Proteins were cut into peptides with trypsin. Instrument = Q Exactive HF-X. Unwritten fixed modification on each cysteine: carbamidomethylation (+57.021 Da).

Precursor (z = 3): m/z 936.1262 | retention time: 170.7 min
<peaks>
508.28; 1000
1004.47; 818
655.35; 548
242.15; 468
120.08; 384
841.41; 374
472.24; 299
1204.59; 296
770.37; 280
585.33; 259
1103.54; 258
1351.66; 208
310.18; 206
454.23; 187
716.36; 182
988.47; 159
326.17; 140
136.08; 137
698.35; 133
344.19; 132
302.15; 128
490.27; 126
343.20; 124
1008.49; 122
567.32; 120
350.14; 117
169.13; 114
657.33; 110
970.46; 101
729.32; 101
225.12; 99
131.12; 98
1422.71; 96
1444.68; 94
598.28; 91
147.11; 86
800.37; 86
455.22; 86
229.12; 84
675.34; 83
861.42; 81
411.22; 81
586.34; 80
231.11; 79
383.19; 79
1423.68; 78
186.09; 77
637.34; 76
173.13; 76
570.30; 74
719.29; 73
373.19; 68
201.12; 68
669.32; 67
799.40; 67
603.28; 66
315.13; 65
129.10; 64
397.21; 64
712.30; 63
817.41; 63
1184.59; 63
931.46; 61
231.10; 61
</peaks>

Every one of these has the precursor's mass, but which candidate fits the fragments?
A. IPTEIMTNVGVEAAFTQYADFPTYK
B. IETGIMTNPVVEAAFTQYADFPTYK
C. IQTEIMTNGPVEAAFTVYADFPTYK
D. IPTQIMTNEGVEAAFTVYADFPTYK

(C)

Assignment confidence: 99%
What each peak is:
m/z 120.08: Imm-F
m/z 129.10: y1-H2O+
m/z 136.08: Imm-Y
m/z 147.11: y1+
m/z 173.13: internal-TV-CO
m/z 201.12: internal-TV
m/z 225.12: b2-NH3+
m/z 229.12: internal-VE
m/z 231.10: internal-TE
m/z 242.15: b2+
m/z 310.18: y2+
m/z 326.17: b3-NH3+
m/z 343.20: b3+
m/z 350.14: internal-YAD
m/z 383.19: internal-GPVE
m/z 397.21: internal-PVEA
m/z 411.22: y3+
m/z 454.23: b4-H2O+
m/z 455.22: b4-NH3+
m/z 472.24: b4+
m/z 490.27: y4-H2O+
m/z 508.28: y4+
m/z 567.32: b5-H2O+
m/z 585.33: b5+
m/z 637.34: y5-H2O+
m/z 655.35: y5+
m/z 698.35: b6-H2O+
m/z 716.36: b6+
m/z 770.37: y6+
m/z 799.40: b7-H2O+
m/z 817.41: b7+
m/z 841.41: y7+
m/z 861.42: y15++
m/z 931.46: b8+
m/z 970.46: b9-H2O+
m/z 988.47: b9+
m/z 1004.47: y8+
m/z 1103.54: y9+
m/z 1184.59: b11+
m/z 1204.59: y10+
m/z 1351.66: y11+